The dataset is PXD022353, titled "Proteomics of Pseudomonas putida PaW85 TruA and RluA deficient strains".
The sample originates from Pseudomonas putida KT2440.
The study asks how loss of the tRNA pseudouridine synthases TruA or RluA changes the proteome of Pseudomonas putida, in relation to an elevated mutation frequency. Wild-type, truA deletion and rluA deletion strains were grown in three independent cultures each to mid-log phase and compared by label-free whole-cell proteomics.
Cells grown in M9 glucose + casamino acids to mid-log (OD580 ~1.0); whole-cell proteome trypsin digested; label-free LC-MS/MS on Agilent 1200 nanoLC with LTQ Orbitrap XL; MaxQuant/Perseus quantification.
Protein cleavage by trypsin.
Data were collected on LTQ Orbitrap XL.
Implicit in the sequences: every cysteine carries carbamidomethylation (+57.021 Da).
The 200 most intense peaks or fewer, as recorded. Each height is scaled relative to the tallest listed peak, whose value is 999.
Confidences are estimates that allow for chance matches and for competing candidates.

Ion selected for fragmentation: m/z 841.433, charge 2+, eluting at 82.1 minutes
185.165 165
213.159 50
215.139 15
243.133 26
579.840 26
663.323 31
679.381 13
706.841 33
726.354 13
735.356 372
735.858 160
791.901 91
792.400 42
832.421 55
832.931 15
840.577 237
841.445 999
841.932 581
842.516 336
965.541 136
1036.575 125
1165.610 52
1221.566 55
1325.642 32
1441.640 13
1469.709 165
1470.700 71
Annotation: 679.381 y5; 965.541 y8; 1036.575 y9; 1165.610 y10; 1325.642 y11; 663.323 y11++; 706.841 y12++; 1469.709 y13; 735.356 y13++; 791.901 y14++; 213.159 b2; 726.354 y13-H2O++; 185.165 a2; 832.421 precursor-H2O++; 215.139 internal-EI-CO; 243.133 internal-EI; 735.858 y13++ M+1; 792.400 y14++ M+1; 832.931 precursor-H2O++ M+1; 1470.700 y13 M+1
Top candidate: VIGSCEAGTKEIVYR
Match probability: 0.99
PTMs: only the fixed ones
Chemical formula: C72H120N20O24S
Theoretical neutral mass: 1680.8505 Da
Bonds covered: 8 of 14
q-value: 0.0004
Protein match: DUF1161 domain-containing protein (PP_0087, Q88RP2)
Position in protein: 71-85